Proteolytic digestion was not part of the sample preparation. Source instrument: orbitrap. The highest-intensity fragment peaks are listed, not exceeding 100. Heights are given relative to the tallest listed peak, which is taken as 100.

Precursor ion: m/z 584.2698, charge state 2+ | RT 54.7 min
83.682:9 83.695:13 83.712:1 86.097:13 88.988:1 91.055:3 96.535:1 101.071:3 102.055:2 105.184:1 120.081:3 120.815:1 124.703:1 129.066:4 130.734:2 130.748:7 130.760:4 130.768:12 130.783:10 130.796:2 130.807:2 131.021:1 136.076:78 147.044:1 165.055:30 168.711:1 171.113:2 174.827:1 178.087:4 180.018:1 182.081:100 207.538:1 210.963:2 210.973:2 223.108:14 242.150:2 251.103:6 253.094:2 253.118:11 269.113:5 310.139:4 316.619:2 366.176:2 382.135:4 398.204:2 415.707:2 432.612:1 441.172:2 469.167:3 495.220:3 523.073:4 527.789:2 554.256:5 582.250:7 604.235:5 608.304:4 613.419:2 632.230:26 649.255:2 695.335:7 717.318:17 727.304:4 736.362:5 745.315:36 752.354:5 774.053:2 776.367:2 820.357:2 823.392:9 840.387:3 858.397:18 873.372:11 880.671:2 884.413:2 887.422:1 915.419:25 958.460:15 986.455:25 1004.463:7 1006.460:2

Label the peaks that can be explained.
y1 (182.081); y2 (253.118); y3 (310.139); y9 (1004.463); b2 (251.103); b5 (632.230); b5++ (316.619); b6 (745.315); b7 (858.397); b8 (915.419); b9 (986.455); b6-H2O (727.304); b7-H2O (840.387); a2 (223.108); a5 (604.235); a6 (717.318); a8 (887.422); a9 (958.460); internal-GA-CO (101.071); internal-GA (129.066); internal-IG (171.113); internal-IGA (242.150); internal-DH (253.094); internal-DHI (366.176); internal-EDH (382.135); internal-SEDH (469.167); internal-EDHI (495.220); immonium L/I (86.097); immonium E (102.055); immonium Y (136.076)

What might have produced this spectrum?
YSEDHIIGAY, confident

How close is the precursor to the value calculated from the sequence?
The m/z calculates to 584.2695, so the error is +0.6 ppm.

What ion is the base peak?
m/z 182.081 represents y1, namely the last residue (Y), charge 1+.

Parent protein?
Interferon-induced protein 44 (IFI44, Q8TCB0), residues 55 to 64.

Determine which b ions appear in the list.
b2, b5, b6, b7, b8 and b9.